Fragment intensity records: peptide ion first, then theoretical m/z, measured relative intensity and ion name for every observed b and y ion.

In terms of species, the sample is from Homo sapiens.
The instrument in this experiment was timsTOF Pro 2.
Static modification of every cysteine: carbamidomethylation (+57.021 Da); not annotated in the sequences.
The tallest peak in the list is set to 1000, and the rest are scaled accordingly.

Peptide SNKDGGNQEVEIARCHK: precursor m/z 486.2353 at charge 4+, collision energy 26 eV
* 457.237	1000 [y7^2+]
* 635.322	892 [y10^2+]
* 392.716	785 [y6^2+]
* 692.344	785 [y11^2+]
* 673.290	772 [b7]
* 571.293	743 [y9^2+]
* 506.771	712 [y8^2+]
* 337.149	707 [b7^2+]
* 444.202	695 [y3]
* 336.174	659 [y5^2+]
* 671.341	623 [y5]
* 600.303	581 [y4]
* 749.365	539 [y13^2+]
* 806.878	497 [y14^2+]
* 559.247	437 [b6]
* 801.349	413 [b8]
* 784.425	347 [y6]
* 502.226	240 [b5]
* 913.467	138 [y7]
* 445.204	66 [b4]

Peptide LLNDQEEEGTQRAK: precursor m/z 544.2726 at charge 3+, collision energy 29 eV
* 702.821	1000 [y12^2+]
* 759.363	534 [y13^2+]
* 645.800	419 [y11^2+]
* 707.334	312 [b12^2+]
* 227.175	274 [b2]
* 459.736	274 [y8^2+]
* 374.251	249 [y3]
* 1028.453	204 [b9]
* 1175.565	175 [y10]
* 789.421	172 [y7]
* 588.286	165 [y10^2+]
* 713.346	165 [b6]
* 918.464	155 [y8]
* 502.310	152 [y4]
* 1047.506	150 [y9]
* 660.379	145 [y6]

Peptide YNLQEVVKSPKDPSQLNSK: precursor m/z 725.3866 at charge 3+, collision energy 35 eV
* 278.114	1000 [b2]
* 773.415	806 [y7]
* 913.986	786 [b16^2+]
* 387.211	662 [y7^2+]
* 701.372	642 [b12^2+]
* 828.452	582 [y15^2+]
* 557.299	557 [y10^2+]
* 763.930	542 [y14^2+]
* 949.023	537 [y17^2+]
* 714.396	532 [y13^2+]
* 974.531	443 [b8]
* 1006.045	433 [y18^2+]
* 892.481	418 [y16^2+]
* 600.815	403 [y11^2+]
* 1328.717	388 [y12]
* 676.362	353 [y6]
* 1113.590	348 [y10]
* 648.299	328 [b5]
* 664.862	303 [y12^2+]
* 519.256	299 [b4]
* 846.436	299 [b7]
* 971.007	293 [b17^2+]
* 1061.563	279 [b9]
* 747.367	269 [b6]
* 1200.622	269 [y11]
* 1016.537	45 [y9]

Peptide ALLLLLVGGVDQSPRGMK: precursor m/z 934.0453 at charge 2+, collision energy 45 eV
* 1131.557	1000 [y11]
* 411.297	863 [b4]
* 298.213	702 [b3]
* 524.381	613 [b5]
* 637.465	591 [b6]
* 736.533	538 [b7]
* 1230.626	476 [y12]
* 1343.710	393 [y13]
* 675.361	387 [y6]
* 803.419	382 [y7]
* 850.576	382 [b9]
* 491.276	306 [y4]
* 793.555	242 [b8]
* 1017.515	234 [y9]
* 1064.671	234 [b11]
* 1074.536	199 [y10]
* 1456.794	191 [y14]
* 918.446	164 [y8]
* 949.644	124 [b10]
* 588.329	116 [y5]
* 1279.762	67 [b13]
* 1532.916	56 [b15]

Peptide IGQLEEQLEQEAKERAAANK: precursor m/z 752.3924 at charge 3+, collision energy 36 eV
* 857.940	1000 [y15^2+]
* 299.171	982 [b3]
* 672.847	912 [y12^2+]
* 544.296	811 [y10^2+]
* 922.461	745 [y16^2+]
* 979.003	647 [y17^2+]
* 962.492	604 [b17^2+]
* 793.418	516 [y14^2+]
* 1043.032	498 [y18^2+]
* 1071.543	489 [y19^2+]
* 1055.032	480 [b19^2+]
* 1297.627	423 [b11]
* 608.326	410 [y11^2+]
* 729.389	410 [y13^2+]
* 261.156	357 [y2]
* 891.455	326 [b15^2+]
* 412.255	264 [b4]
* 958.543	264 [y9]
* 541.298	260 [b5]
* 798.399	256 [b7]
* 911.483	256 [b8]

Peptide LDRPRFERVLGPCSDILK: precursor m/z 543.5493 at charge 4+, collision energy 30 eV
* 899.954	1000 [b15^2+]
* 629.353	675 [y11^2+]
* 893.985	557 [y15^2+]
* 575.340	522 [y5]
* 842.441	504 [b14^2+]
* 670.383	474 [b11^2+]
* 457.746	465 [b7^2+]
* 735.371	443 [y6]
* 385.219	434 [b3]
* 260.197	430 [y2]
* 373.281	399 [y3]
* 445.226	368 [y8^2+]
* 956.497	360 [b16^2+]
* 693.874	351 [y12^2+]
* 638.373	329 [b5]
* 767.408	294 [y13^2+]
* 832.423	285 [y7]
* 1029.549	211 [y17^2+]
* 914.484	197 [b7]
* 416.715	110 [y7^2+]

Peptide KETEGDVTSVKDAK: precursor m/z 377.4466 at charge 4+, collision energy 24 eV
* 218.150	1000 [y2]
* 374.714	987 [y7^2+]
* 359.193	751 [b3]
* 560.340	588 [y5]
* 647.372	542 [y6]
* 333.177	490 [y3]
* 461.272	333 [y4]
* 748.420	307 [y7]
* 545.257	216 [b5]

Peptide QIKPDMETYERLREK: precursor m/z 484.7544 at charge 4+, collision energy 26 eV
* 547.801	1000 [y8^2+]
* 783.883	917 [y12^2+]
* 612.323	852 [y9^2+]
* 497.277	708 [y7^2+]
* 415.746	633 [y6^2+]
* 351.224	607 [y5^2+]
* 677.843	542 [y10^2+]
* 904.472	445 [y14^2+]
* 735.356	349 [y11^2+]
* 696.335	327 [b11^2+]
* 370.245	319 [b3]
* 582.325	258 [b5]
* 943.455	96 [b8]